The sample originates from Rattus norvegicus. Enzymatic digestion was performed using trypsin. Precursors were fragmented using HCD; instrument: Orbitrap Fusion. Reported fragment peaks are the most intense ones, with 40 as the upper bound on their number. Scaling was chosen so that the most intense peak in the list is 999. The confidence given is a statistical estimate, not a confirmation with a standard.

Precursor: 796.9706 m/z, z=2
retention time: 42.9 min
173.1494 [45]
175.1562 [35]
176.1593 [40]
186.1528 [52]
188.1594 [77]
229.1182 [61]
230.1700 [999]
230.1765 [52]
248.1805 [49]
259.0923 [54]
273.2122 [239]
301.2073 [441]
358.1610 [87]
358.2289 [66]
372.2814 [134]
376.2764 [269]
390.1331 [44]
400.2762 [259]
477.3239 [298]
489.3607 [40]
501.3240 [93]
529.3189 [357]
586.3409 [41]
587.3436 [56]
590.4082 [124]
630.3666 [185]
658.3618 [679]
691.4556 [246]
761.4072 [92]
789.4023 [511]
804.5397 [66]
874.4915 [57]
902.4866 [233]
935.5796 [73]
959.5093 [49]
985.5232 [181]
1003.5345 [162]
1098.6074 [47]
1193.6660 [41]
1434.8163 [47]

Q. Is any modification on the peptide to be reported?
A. Yes, the peptide carries a TMT 6/10/11-plex tag on the N-terminus and a TMT 6/10/11-plex tag on K10.

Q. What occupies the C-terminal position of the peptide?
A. K, that is, lysine.

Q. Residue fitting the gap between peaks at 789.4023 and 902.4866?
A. Here the gap is 113.0843, a match for leucine or isoleucine (L/I) with its residue mass of 113.0841.

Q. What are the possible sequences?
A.
1) (+229.16)-AVEEMITITK(+229.16) | 0.99

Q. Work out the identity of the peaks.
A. 229.1182 int(VE), 230.1700 tag ion, 259.0923 int(EE), 273.2122 a(1), 301.2073 b(1), 358.1610 int(VEE), 372.2814 a(2), 376.2764 y(1), 390.1331 int(EEM), 400.2762 b(2), 477.3239 y(2), 501.3240 a(3), 529.3189 b(3), 590.4082 y(3), 630.3666 a(4), 658.3618 b(4), 691.4556 y(4), 761.4072 a(5), 789.4023 b(5), 804.5397 y(5), 874.4915 a(6), 902.4866 b(6), 935.5796 y(6), 985.5232 b(7)-H2O, 1003.5345 b(7), 1098.6074 b(8)-H2O, 1193.6660 y(8)

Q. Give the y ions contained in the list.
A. y1, y2, y3, y4, y5, y6 and y8.

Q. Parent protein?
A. Neurofilament medium polypeptide (Nefm, P12839), residues 673 to 682.

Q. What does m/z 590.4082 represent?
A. Peak m/z 590.4082 -> y(3): the last 3 residues (ITK), charge 1+.

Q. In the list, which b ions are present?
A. b1, b2, b3, b4, b5, b6 and b7.